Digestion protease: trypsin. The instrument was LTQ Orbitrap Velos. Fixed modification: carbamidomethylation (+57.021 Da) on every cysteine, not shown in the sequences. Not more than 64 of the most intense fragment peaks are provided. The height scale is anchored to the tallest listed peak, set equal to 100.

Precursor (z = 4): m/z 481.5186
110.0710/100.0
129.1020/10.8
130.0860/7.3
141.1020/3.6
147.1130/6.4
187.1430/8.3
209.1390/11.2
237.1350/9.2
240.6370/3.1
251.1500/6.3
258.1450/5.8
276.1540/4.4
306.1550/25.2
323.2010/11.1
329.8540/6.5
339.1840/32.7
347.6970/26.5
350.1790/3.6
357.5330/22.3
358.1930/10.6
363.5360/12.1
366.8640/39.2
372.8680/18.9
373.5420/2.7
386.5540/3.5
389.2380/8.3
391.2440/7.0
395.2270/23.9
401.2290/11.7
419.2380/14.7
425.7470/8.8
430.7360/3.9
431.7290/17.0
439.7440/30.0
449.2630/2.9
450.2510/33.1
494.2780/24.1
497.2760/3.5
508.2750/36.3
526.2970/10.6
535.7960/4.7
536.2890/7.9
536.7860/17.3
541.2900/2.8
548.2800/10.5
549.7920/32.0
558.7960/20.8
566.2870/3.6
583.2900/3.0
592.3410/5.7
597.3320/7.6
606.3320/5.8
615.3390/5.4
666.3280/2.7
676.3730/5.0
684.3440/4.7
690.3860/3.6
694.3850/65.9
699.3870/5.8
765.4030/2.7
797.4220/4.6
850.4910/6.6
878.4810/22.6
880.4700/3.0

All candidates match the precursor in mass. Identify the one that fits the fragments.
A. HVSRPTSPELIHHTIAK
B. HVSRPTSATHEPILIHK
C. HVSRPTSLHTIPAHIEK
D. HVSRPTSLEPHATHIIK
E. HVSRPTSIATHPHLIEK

HVSRPTSLHTIPAHIEK, choice C. Counting the matched b and y ions gives 5 for A, 4 for B, 18 for C, 7 for D and 8 for E.

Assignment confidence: very high, 99%
Matched peaks: 147.1130 y1; 276.1540 y2; 389.2380 y3; 526.2970 y4; 597.3320 y5; 694.3850 y6; 347.6970 y6(2+); 237.1350 b2; 240.6370 b4(2+); 765.4030 b7; 878.4810 b8; 439.7440 b8(2+); 508.2750 b9(2+); 339.1840 b9(3+); 558.7960 b10(2+); 372.8680 b10(3+); 615.3390 b11(2+); 699.3870 b13(2+); 129.1020 y1-18; 130.0860 y1-17; 258.1450 y2-18; 676.3730 y6-18; 306.1550 b3-18; 430.7360 b8-18(2+); 549.7920 b10-18(2+); 606.3320 b11-18(2+); 690.3860 b13-18(2+); 880.4700 b16-17(2+); 209.1390 a2; 850.4910 a8; 251.1500 LH internal; 419.2380 IPAH internal; 548.2800 PAHIE internal; 110.0710 immonium H